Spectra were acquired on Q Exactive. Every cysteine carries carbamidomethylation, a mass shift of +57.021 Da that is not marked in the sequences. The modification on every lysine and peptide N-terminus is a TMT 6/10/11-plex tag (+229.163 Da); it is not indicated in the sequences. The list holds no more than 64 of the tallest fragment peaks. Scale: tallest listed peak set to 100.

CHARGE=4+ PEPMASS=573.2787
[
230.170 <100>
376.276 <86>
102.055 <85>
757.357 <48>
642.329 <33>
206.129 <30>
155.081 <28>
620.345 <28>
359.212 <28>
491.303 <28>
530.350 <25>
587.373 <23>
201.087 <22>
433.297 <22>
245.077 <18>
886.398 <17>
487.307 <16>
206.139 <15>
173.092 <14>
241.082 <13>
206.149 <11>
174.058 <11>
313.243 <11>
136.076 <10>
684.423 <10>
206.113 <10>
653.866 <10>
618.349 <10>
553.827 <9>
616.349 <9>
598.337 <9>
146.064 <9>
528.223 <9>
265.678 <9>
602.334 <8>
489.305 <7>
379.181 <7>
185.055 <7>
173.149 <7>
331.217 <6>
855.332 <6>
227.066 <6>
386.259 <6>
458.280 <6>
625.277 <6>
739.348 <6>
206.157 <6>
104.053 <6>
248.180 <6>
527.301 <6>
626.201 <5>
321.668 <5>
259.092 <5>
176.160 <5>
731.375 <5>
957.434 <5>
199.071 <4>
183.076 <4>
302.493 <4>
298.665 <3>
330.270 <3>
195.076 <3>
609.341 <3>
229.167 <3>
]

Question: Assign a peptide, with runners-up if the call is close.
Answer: EVS[Phospho]DDEAEEKEDK
How sure: near certain, 99%
Close rivals: nothing close

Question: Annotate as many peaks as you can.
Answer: y1 = 376.276 | y2 = 491.303 | y3 = 620.345 | y4^2 = 489.305 | y5^2 = 553.827 | y6^2 = 618.349 | y7^2 = 653.866 | b1 = 359.212 | b2 = 458.280 | b3 = 625.277 | b5 = 855.332 | y3-18 = 602.334 | y6-18^2 = 609.341 | b3-98 = 527.301 | b4-98 = 642.329 | b5-98 = 757.357 | b6-98 = 886.398 | b7-98 = 957.434 | a1 = 331.217 | EEK-18 internal = 598.337 | EEK internal = 616.349 | EKED internal = 731.375 | E immonium = 102.055 | whole tag = 230.170

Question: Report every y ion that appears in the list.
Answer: y1, y2, y3, y4, y5, y6 and y7.

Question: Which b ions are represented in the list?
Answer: b1, b2, b3 and b5.

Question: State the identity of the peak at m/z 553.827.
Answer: At m/z 553.827: y5^2, corresponding to the last 5 residues (EKEDK), charge 2+.

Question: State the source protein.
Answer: Heat shock protein HSP 90-alpha (HSP90AA1, P07900), residues 229 to 241.